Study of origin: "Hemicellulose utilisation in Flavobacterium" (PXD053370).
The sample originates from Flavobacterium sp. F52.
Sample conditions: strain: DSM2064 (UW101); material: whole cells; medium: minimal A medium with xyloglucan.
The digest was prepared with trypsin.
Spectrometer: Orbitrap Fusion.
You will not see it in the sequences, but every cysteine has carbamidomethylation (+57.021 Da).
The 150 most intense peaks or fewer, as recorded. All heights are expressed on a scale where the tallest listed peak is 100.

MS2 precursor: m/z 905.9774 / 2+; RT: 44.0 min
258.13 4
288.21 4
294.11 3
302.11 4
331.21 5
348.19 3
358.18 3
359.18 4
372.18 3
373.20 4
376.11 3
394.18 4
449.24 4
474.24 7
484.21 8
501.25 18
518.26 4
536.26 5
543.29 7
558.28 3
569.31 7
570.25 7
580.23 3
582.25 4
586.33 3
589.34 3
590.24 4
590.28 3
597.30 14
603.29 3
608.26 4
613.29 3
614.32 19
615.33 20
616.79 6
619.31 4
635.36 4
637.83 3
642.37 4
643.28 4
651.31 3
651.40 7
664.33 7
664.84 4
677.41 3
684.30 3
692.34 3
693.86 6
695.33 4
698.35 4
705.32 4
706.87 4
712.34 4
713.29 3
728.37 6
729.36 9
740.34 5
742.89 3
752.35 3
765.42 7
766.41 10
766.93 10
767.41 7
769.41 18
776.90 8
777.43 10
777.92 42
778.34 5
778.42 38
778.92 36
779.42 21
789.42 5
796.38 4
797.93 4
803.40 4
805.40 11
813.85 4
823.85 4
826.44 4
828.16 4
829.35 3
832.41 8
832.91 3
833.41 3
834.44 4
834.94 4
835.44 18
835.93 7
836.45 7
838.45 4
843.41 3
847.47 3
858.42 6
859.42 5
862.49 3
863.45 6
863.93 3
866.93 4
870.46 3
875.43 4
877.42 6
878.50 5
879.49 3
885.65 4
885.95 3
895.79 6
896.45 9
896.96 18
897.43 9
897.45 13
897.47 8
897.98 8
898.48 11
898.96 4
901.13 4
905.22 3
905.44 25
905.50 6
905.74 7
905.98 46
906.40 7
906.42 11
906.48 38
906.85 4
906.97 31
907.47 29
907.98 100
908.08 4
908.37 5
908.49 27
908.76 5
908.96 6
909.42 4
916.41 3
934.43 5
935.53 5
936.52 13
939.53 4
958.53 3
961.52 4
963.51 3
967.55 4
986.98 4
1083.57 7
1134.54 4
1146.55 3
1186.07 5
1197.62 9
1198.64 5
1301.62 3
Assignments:
precursor 2+	905.98
y13 2+	777.92
y13 2+ isotope	778.42
precursor 2+ isotope	906.48
y13 2+ 2nd isotope	778.92
precursor 2+ 2nd isotope	906.97
precursor 2+ 3rd isotope	907.47
y13 2+ 3rd isotope	779.42
b6	614.32
precursor-H2O 2+	896.96
b5	501.25
y13-NH3 2+	769.41
b6-NH3	597.30
precursor-NH3 2+	897.45
y8	936.52
y6	766.41
y10	1197.62
b5-NH3	484.21
precursor-H2O 2+ isotope	897.47
y9	1083.57
y5	651.40
y6 isotope	767.41
b7	728.37
b8-NH3	858.42
y10 isotope	1198.64
b8-NH3 isotope	859.42
b8	875.43
y2	288.21
y14-NH3 2+	826.44
y15 2+	870.46
y7	879.49
Shortlist:
* AANPFLNFGIN[+0.9840]TYVIR 70%
* AANPFLN[+0.9840]FGINTYVIR 15%
Neutral mass: 1809.940 Da